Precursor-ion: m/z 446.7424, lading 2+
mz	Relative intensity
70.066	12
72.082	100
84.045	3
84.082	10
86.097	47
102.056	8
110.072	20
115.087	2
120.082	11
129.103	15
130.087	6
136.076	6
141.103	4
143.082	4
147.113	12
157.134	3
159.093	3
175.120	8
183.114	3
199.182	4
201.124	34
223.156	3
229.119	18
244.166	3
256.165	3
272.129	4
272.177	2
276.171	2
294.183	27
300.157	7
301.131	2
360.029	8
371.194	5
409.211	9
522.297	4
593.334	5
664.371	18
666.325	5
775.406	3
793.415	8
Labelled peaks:
* 147.11 = y1
* 294.18 = y2
* 409.21 = y3
* 522.30 = y4
* 593.33 = y5
* 664.37 = y6
* 793.42 = y7
* 229.12 = b2
* 300.16 = b3
* 371.19 = b4
* 129.10 = y1-H2O
* 130.09 = y1-NH3
* 276.17 = y2-H2O
* 775.41 = y7-H2O
* 201.12 = a2
* 115.09 = internal AA-CO
* 143.08 = internal AA
* 256.17 = internal AAL
* 72.08 = imm V
* 84.05 = imm E-H2O
* 84.08 = imm K-NH3
* 86.10 = imm L/I
* 102.06 = imm E
* 120.08 = imm F
Top candidate: VEAALDFK
Confidence: 0.99
PTMs: none | Source protein: Adenylosuccinate synthetase (purA2, A0ABY3Z3R6) | Species: Streptomyces rimosus | Neutral mass: 891.470 Da | Residues whose order the peaks leave open: none

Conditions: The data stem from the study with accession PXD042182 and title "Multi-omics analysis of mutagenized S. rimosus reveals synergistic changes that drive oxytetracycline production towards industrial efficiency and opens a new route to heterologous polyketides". The sample originates from Streptomyces rimosus subsp. rimosus. Digested with trypsin. These spectra were measured on Q Exactive HF. Multiply charged fragments may be listed at their singly charged m/z, since the data were charge-deconvoluted.